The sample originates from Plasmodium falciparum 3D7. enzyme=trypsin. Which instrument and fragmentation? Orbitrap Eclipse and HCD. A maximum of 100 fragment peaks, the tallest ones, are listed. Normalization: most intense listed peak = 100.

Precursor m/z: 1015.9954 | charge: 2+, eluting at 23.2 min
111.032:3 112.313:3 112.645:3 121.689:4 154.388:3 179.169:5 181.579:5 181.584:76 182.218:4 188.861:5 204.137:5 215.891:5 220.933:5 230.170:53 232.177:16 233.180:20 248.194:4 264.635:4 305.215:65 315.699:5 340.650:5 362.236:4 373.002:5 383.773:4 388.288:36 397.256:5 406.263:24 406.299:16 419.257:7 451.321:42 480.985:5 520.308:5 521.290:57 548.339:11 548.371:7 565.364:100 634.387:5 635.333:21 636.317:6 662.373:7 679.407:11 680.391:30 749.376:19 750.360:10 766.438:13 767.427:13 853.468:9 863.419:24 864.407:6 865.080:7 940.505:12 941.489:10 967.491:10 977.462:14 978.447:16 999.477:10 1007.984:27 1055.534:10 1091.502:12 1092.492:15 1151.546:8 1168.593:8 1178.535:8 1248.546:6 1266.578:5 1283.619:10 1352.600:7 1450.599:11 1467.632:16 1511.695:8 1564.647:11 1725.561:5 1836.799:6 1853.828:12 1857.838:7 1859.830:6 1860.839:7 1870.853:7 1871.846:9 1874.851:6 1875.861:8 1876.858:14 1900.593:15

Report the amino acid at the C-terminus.
That is lysine (K).

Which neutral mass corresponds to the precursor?
With 1.00728 as the proton mass, (m/z − 1.00728) × 2 = 2029.976 Da.

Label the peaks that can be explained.
y1 +K[TMTpro] (451.321) | y2 +N (565.364) | y3 +N (679.407) | y4 +S (766.438) | y5 +S (853.468) | y6 +S (940.505) | y8 +NN (1168.593) | b1 +[TMTpro]-T (406.263) | b2 +D (521.290) | b3 +N (635.333) | b4 +N (749.376) | b5 +N (863.419) | b6 +N (977.462) | b7 +N (1091.502) | b8 +S (1178.535) | b10 +SS (1352.600) | y2-NH3 (548.339) | b9-NH3 (1248.546) | tag ion (305.215)

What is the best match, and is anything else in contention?
[TMTpro]-TDNNNNNSSSNNK[TMTpro] (highly likely)

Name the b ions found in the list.
b1, b2, b3, b4, b5, b6, b7, b8 and b10.